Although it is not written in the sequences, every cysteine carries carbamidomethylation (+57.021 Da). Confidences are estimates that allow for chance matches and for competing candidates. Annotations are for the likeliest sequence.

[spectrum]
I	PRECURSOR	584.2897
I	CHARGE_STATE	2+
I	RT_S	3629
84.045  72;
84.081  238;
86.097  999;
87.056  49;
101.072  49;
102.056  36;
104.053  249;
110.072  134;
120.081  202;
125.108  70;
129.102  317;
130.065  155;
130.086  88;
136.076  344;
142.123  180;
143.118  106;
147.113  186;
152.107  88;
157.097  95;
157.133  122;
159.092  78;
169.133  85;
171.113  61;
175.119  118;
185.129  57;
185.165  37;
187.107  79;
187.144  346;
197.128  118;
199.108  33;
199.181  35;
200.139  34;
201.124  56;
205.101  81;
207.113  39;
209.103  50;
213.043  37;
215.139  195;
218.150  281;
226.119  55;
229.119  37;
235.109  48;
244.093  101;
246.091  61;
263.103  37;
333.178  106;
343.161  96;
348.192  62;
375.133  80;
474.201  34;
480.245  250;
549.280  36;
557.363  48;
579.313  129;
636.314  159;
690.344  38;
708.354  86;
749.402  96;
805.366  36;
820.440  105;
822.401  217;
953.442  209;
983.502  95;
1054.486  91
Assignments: 84.045 -> Imm-E-H2O; 84.081 -> Imm-K-NH3; 86.097 -> Imm-L/I; 87.056 -> Imm-N; 102.056 -> Imm-E; 104.053 -> Imm-M; 120.081 -> Imm-F; 129.102 -> y1-H2O; 130.086 -> y1-NH3; 147.113 -> y1; 187.144 -> a2; 197.128 -> b2-H2O; 200.139 -> y2-H2O; 201.124 -> y2-NH3; 215.139 -> b2; 218.150 -> y2; 229.119 -> EV internal; 235.109 -> FD-CO internal; 244.093 -> NE internal; 246.091 -> MN internal; 263.103 -> FD internal; 333.178 -> y3; 343.161 -> NEV internal; 375.133 -> MNE internal; 474.201 -> MNEV internal; 480.245 -> y4; 579.313 -> y5; 690.344 -> y6-H2O; 708.354 -> y6; 805.366 -> y7-NH3; 822.401 -> y7; 953.442 -> y8; 1054.486 -> y9
Candidate: LTMNEVFDAK
Confidence: near certain, 99%
Modifications: none | Formula: C51H82N12O17S | Error: +0.6 ppm | Bonds covered: 9 of 9 | From protein: Serine/threonine-protein phosphatase (DPMN_027203, A0A9D4LSF6) | Location: 26-35 | Residues whose order the peaks leave open: none

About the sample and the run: This sample is of Dreissena polymorpha origin. The digest was prepared with trypsin. What were the spectra measured on? Q Exactive.